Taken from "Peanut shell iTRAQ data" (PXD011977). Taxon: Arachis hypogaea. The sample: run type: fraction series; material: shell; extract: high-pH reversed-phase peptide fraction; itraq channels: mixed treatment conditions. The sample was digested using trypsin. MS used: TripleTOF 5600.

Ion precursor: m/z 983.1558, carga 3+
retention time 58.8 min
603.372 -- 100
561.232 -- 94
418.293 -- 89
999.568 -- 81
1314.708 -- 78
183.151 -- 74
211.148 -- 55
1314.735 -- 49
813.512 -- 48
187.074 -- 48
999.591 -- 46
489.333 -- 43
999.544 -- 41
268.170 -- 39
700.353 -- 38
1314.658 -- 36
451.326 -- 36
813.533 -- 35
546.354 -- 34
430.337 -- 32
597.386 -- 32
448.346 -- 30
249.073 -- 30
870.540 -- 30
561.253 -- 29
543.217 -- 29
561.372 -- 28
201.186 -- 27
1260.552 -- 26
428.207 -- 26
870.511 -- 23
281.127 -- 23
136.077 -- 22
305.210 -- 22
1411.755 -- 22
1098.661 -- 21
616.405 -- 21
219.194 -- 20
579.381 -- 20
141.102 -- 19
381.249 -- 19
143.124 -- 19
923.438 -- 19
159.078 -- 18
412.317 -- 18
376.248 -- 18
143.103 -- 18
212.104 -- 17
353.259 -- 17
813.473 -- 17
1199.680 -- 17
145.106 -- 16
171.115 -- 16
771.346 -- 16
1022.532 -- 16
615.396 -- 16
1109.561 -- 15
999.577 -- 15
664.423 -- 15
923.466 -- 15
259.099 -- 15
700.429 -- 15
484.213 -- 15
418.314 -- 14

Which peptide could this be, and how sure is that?
(+304.21)-IAGGPLGEVTDPLYPGGSFDPLGLADD [very high]

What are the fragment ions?
imm Y = 136.08, int GGP = 212.10, y_2 = 249.07, cleaved tag = 305.21, int PLGL = 381.25, b_1 = 418.29, b_2 = 489.33, b_3 = 546.35, int PGGSFD = 561.23, b_4 = 603.37, y_7 = 700.35, b_5 = 700.43, b_6 = 813.51, b_7 = 870.54, b_8 = 999.58, b_9 = 1098.66, b_10 = 1199.68, y_13 = 1260.55, b_11 = 1314.71, b_12 = 1411.76

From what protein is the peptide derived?
Chlorophyll a-b binding protein, chloroplastic (Ahy_A05g021819, A0A445CYP2), residues 175 to 201.